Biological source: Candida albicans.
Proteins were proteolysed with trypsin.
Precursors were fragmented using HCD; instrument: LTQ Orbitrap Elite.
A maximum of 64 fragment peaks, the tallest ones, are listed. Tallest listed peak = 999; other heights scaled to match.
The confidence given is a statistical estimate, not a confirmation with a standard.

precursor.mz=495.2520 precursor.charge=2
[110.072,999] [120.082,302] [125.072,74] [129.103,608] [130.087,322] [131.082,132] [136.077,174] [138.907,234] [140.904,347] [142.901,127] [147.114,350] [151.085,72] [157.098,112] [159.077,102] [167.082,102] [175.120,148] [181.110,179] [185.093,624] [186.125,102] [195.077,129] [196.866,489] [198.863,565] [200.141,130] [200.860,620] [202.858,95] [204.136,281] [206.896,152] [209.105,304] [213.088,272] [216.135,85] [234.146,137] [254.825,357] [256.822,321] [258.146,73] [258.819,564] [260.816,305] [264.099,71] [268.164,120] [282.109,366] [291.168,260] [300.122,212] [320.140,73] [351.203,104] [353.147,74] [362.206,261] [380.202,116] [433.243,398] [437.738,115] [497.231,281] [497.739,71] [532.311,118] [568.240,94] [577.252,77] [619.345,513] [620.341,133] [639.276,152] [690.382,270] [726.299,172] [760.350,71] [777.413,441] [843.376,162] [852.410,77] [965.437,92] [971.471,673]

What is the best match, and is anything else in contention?
DPSASVAAGSK
Conf.: 99%

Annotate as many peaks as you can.
y1-H2O	129.103
y1-NH3	130.087
y1	147.114
a2	185.093
b2-H2O	195.077
b2	213.088
y2-H2O	216.135
y2	234.146
y6-NH3 2+	258.146
b3-H2O	282.109
y3	291.168
b3	300.122
b4-H2O	353.147
y4	362.206
y9-H2O 2+	380.202
y5	433.243
y10 2+	437.738
y6	532.311
y7	619.345
y8	690.382
y9	777.413

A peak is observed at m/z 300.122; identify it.
The peak at m/z 300.122 is b3: the first 3 residues (DPS), charge 1+.